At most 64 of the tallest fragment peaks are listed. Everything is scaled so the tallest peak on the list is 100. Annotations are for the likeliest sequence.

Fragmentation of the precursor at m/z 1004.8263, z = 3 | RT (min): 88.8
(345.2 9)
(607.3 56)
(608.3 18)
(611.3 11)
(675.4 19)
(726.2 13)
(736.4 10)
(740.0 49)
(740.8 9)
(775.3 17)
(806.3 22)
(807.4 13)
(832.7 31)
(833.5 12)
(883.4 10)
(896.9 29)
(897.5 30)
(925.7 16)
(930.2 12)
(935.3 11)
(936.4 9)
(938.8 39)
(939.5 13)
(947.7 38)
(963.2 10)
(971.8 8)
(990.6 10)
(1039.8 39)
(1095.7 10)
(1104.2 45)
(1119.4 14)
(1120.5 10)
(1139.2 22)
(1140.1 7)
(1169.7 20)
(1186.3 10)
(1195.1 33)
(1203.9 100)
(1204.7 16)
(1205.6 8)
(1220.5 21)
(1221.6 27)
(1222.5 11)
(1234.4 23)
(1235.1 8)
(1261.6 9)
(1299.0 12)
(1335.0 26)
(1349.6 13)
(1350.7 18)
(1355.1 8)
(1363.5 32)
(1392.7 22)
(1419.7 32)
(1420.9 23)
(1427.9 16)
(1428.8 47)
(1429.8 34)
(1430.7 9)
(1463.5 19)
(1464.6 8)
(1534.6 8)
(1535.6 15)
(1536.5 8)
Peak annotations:
806.3 y6
935.3 y7 +E
1119.4 y9 +LA
1220.5 y10 +T
1463.5 y12 +NE
1534.6 y13 +A
1139.2 y17++
1203.9 y18++ +E
1261.6 y19++ +D
1335.0 y20++ +F
345.2 b1 +(+229.16)-D
607.3 b3 +FD
736.4 b4 +E
1221.6 b6 +K(+229.16)Q
740.0 b8++ +QE
775.3 b9++ +A
947.7 b12++ +NET
1039.8 b14++ +LA
1104.2 b15++ +E
1169.7 b16++ +M
1234.4 b17++ +E
1299.0 b18++ +E
1363.5 b19++ +E
1419.7 b20++ +L
832.7 b10++ or y14++
896.9 b11++ or y15++
1349.6 y11 or b7
608.3 b3 iso1
807.4 y6 iso1
1120.5 y9 iso1
1222.5 b6 iso1
1464.6 y12 iso1
Matches: {"(+229.16)-DFDEK(+229.16)QQEANETLAEMEEELR": 0.99}
Modifications: a TMT 6/10/11-plex tag on the N-terminus and a TMT 6/10/11-plex tag on K5
Chemical formula: C121[13C]8H204N30[15N]2O48S
Calculated monoisotopic mass: 3011.4436 Da
Bond coverage: 16 of 20
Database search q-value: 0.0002
Species: Mus musculus
Stretches of unproven order: K5-Q6, Q7-E8, N10-E11, L13-A14

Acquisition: The analysed material came from Mus musculus. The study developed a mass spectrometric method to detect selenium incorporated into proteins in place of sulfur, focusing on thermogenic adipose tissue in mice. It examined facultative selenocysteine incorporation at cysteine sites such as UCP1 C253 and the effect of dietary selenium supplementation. Digestion: trypsin. Instrument: LTQ Orbitrap Velos; fragmentation: CID. Low-resolution MS/MS; allow 0.5 m/z on fragment masses.